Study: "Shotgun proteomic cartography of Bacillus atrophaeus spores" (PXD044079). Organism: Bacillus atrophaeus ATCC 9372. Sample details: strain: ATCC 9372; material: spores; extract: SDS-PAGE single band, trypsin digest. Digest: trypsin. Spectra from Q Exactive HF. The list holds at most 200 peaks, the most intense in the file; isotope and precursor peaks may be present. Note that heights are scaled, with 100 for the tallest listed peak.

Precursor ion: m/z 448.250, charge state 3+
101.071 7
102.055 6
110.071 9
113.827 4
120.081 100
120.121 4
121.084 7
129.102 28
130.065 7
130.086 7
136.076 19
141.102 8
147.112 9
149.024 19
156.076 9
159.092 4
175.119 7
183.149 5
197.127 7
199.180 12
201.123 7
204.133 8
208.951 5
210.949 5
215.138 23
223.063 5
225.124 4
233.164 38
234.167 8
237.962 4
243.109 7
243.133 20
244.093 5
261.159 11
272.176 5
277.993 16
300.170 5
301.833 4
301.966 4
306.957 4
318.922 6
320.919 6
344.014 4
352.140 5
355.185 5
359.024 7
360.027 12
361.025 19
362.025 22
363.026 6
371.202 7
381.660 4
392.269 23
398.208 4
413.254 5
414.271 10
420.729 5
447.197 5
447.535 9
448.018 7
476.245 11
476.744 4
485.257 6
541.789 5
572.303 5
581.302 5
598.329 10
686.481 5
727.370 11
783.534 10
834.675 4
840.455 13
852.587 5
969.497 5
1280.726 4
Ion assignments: 156.076 (y1 +H) | 243.109 (y2 +S) | 371.202 (y3 +K) | 598.329 (y5 +NL) | 727.370 (y6 +E) | 840.455 (y7 +L) | 420.729 (y7^2+) | 969.497 (y8 +E) | 485.257 (y8^2+) | 541.789 (y9^2+ +I) | 261.159 (b2 +FL) | 581.302 (y5-17) | 355.185 (y6-18^2+) | 476.245 (y8-18^2+) | 233.164 (a2) | 102.055 (imm(E)) | 110.071 (imm(H)) | 120.081 (imm(F)) | 121.084 (imm(F) iso1) | 234.167 (a2 iso1) | 476.744 (y8-18^2+ iso1)
Candidate peptides:
- FLIELENLKSH, confident, 99%
Modifications: none
Chemical formula: C62H99N15O18
Matched intensity: 38%
Bonds covered: 8 of 10
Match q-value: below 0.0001
From protein: Global transcriptional regulator CodY (codY, A0ABM5LW92)
Location: 249-259
Species: Bacillus atrophaeus
Precursor neutral mass: 1341.728 Da